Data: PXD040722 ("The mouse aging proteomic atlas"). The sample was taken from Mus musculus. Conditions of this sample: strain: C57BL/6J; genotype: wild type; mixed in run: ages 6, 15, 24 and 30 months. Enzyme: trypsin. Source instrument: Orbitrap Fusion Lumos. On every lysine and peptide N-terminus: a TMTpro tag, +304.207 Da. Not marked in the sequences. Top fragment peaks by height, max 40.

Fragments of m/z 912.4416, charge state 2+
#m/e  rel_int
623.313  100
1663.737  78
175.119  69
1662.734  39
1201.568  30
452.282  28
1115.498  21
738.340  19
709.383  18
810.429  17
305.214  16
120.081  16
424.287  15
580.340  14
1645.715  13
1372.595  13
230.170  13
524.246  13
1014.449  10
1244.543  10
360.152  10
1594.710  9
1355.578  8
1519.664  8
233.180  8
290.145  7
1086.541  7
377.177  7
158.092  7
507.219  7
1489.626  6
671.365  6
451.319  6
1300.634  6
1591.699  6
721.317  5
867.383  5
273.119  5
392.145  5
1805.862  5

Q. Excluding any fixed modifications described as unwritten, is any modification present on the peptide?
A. No, none to report.

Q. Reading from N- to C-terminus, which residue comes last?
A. R, arginine.

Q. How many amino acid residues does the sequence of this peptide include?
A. The peptide is 12 residues long.

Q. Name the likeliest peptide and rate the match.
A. FQETFEDVFSDR, probability 99%

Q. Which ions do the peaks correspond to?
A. y1 175.12 | y2 290.15 | y3 377.18 | y4 524.25 | y5 623.31 | y6 738.34 | y7 867.38 | y8 1014.45 | y9 1115.50 | y10 1244.54 | y11 1372.60 | b1 452.28 | b2 580.34 | b3 709.38 | b4 810.43 | b6 1086.54 | b7 1201.57 | b8 1300.63 | y1-17 158.09 | y2-17 273.12 | y3-17 360.15 | y4-17 507.22 | y6-17 721.32 | y11-17 1355.58 | a1 424.29 | int. FED 392.15 | Imm-F 120.08 | cleaved tag 305.21

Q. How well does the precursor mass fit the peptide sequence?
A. The calculated value is m/z 912.4422, and the resulting error is -0.7 ppm.

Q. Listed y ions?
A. y1, y2, y3, y4, y5, y6, y7, y8, y9, y10 and y11.

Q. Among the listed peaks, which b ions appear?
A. b1, b2, b3, b4, b6, b7 and b8.

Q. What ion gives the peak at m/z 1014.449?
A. Assignment for m/z 1014.449: y8, i.e. the last 8 residues (FEDVFSDR), charge 1+.